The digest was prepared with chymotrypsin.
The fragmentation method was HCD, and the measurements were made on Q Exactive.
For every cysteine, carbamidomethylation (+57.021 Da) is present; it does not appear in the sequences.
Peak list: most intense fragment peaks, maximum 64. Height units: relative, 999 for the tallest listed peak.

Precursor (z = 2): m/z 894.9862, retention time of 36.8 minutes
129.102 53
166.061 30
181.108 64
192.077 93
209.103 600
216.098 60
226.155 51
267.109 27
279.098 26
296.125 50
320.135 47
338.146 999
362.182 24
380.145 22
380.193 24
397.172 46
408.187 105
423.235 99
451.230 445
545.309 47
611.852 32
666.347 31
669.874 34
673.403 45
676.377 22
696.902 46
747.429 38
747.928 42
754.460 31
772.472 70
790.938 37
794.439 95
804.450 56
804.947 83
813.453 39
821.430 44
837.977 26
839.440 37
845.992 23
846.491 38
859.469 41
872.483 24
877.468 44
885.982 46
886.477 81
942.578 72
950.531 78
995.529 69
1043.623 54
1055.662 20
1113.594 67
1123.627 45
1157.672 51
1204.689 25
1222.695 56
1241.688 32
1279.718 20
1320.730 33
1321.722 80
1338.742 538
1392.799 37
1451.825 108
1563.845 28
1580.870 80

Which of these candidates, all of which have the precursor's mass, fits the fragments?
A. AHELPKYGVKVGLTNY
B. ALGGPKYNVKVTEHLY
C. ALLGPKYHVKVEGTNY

A. How many b and y ions does each candidate match? 27 for A, 2 for B and 7 for C.

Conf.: very high, 99%
Labelled peaks: 181.108 a2, 209.103 b2, 216.098 internal TN, 226.155 internal PK, 267.109 internal HE, 279.098 y2-NH3, 296.125 y2, 320.135 b3-H2O, 338.146 b3, 362.182 internal HEL-H2O, 380.145 y3-NH3, 380.193 internal HEL, 397.172 y3, 423.235 a4, 451.230 b4, 545.309 internal PKYGV, 611.852 b11++, 666.347 y6, 669.874 y12++, 673.403 internal PKYGVK, 676.377 b6, 696.902 b13++, 747.429 b14++, 747.928 b14++ 13C, 790.938 y14++, 794.439 y7, 804.450 b15++, 804.947 b15++ 13C, 821.430 b7-H2O, 839.440 b7, 859.469 y15++, 885.982 p-H2O++, 886.477 p-NH3++, 950.531 y9, 995.529 b9, 1113.594 y10, 1123.627 b10, 1204.689 b11-H2O, 1222.695 b11, 1241.688 y11, 1279.718 b12, 1320.730 y12-H2O, 1321.722 y12-NH3, 1338.742 y12, 1392.799 b13, 1451.825 y13, 1563.845 y14-NH3, 1580.870 y14